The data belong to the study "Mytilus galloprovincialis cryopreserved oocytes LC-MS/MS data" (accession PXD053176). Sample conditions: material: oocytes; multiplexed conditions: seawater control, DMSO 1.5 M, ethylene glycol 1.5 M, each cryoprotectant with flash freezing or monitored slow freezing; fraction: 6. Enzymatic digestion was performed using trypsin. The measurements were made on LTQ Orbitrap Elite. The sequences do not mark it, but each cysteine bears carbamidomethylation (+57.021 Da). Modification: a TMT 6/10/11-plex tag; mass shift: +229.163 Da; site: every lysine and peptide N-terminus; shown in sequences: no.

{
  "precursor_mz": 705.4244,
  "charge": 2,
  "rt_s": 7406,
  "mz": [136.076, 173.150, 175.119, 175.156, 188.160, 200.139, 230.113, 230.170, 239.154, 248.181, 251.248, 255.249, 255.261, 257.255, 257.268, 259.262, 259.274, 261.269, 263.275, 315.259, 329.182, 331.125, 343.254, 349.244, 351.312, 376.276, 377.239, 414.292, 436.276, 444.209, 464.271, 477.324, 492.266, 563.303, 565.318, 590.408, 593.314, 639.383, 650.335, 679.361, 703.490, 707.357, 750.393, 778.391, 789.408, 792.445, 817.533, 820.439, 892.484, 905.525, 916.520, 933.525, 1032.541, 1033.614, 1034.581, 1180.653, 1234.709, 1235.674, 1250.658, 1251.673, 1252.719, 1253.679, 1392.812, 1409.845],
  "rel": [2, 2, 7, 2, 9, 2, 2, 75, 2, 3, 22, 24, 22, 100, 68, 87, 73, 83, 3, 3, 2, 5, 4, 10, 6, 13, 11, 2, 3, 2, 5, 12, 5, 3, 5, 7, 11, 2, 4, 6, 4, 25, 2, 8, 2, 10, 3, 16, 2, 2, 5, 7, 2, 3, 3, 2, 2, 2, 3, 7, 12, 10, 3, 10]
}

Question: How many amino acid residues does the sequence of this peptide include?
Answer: The peptide is 8 residues long.

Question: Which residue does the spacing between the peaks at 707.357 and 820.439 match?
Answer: A residue mass of 113.084, that of leucine or isoleucine (L/I), matches the observed gap of 113.082.

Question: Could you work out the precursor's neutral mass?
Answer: 1408.834 Da, i.e. (m/z − 1.00728) × 2.

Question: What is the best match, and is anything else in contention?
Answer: FSENLLTK
Certainty: near certain, 99%

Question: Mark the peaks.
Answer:
376.276 → y1
477.324 → y2
590.408 → y3
703.490 → y4
817.533 → y5
1033.614 → y7
377.239 → b1
464.271 → b2
593.314 → b3
707.357 → b4
820.439 → b5
933.525 → b6
1034.581 → b7
349.244 → a1
436.276 → a2
565.318 → a3
679.361 → a4
792.445 → a5
905.525 → a6
1409.845 → precursor
230.170 → whole tag